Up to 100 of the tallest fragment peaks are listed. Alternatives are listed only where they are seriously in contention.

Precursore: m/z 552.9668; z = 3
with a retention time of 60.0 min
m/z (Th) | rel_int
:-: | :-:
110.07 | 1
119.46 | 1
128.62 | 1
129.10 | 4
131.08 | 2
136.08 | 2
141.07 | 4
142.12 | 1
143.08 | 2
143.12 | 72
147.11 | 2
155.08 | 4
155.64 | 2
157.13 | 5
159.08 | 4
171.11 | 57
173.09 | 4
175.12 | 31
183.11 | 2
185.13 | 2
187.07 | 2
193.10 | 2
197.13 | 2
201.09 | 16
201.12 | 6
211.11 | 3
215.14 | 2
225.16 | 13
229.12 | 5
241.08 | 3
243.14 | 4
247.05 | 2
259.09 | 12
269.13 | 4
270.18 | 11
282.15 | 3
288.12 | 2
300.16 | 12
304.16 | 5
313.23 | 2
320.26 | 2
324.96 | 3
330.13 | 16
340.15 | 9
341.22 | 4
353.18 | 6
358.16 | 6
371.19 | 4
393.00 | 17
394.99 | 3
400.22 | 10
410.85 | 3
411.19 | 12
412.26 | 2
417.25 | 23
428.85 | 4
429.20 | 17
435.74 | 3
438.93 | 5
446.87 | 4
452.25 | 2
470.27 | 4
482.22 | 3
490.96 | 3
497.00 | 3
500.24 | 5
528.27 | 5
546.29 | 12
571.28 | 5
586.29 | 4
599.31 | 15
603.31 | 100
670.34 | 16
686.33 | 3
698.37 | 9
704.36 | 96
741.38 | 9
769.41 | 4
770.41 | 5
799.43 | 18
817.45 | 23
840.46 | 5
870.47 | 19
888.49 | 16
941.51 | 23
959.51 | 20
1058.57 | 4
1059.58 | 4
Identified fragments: TG-CO internal = 131.08, TG-H2O internal = 141.07, AA internal = 143.08, a2 = 143.12, AL-CO internal = 157.13, TG internal = 159.08, b2 = 171.11, AE-CO internal = 173.09, y1 = 175.12, AL internal = 185.13, GE internal = 187.07, LT-H2O internal = 197.13, AE internal = 201.09, EV-CO internal = 201.12, EV-H2O internal = 211.11, LT internal = 215.14, EV internal = 229.12, EE-H2O internal = 241.08, EL internal = 243.14, EE internal = 259.09, b3 = 270.18, VAE-H2O internal = 282.15, TGE internal = 288.12, VAE internal = 300.16, y2 = 304.16, a4 = 313.23, AEE internal = 330.13, EEV-H2O internal = 340.15, b4 = 341.22, EEV internal = 358.16, EVAA internal = 371.19, y3-NH3 = 400.22, y3 = 417.25, VAEE internal = 429.20, y8-H2O++ = 435.74, b5-H2O = 452.25, b5 = 470.27, y4 = 546.29, y5-NH3 = 586.29, b6 = 599.31, y5 = 603.31, b7 = 698.37, y6 = 704.36, b8 = 769.41, y7-H2O = 799.43, y7 = 817.45, b9 = 840.46, y8-H2O = 870.47, y8 = 888.49, y9-H2O = 941.51, y9 = 959.51
Assignment: AVVAEEVAALTGELER [99%]
Modifications: none
Elemental formula: C71H121N19O26
Calculated monoisotopic mass: 1655.8730 Da
Mass error: +3.3 ppm
Matched intensity: 81%
Source protein: Zinc finger HIT domain-containing protein 2 (ZNHIT2, Q9UHR6)
Taxon: Homo sapiens
Precursor neutral mass: 1655.879 Da
Residues the ladder does not order: A1-V2

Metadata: The sample was taken from Homo sapiens. The spectra were recorded with HCD fragmentation.